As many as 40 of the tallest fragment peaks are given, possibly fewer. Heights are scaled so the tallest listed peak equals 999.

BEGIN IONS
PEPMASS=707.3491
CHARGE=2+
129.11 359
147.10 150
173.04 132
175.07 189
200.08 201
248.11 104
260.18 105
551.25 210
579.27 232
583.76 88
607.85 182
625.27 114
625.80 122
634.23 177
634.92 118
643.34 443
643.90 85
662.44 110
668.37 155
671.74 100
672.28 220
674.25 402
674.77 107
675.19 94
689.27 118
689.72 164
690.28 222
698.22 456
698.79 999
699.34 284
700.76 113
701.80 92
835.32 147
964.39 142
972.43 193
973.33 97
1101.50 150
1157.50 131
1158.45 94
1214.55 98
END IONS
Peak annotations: 129.11 y1-H2O | 147.10 y1 | 200.08 b2 | 248.11 y2 | 551.25 y9++ | 583.76 b10++ | 607.85 y10++ | 671.74 y11++ | 698.79 p-H2O++ | 964.39 y8 | 1101.50 y9 | 1214.55 y10
Shortlist:
1. AQLHGDRMQETK | confident, 99%
PTMs: none; Elemental formula: C57H96N20O20S; Calculated mass: 1412.6830 Da; Mass error: +0.4 ppm; Intensity explained: 36%; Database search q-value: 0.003; Species: Homo sapiens; Specificity: one end was not made by the enzyme

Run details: Sample source (organism): Homo sapiens. Pilot clinical proteomics study testing whether proteins measured in residual ThinPrep cervical cytology samples (notably MCM3 and EVPL) can discriminate women with no lesion (NILM), ASC-US and low-grade lesion or worse (≥LSIL). These runs are the label-free DDA shotgun analyses of individual patient ThinPrep samples, measured in monthly batches on two Orbitrap instruments; targeted PRM was used for quantification. The sample: material: cervical cytology cells (ThinPrep liquid-based sample); method: Orbitrap Fusion Lumos, DDA. Peptides were produced with trypsin as the protease. MS2 resolution: low (0.5 m/z tolerance).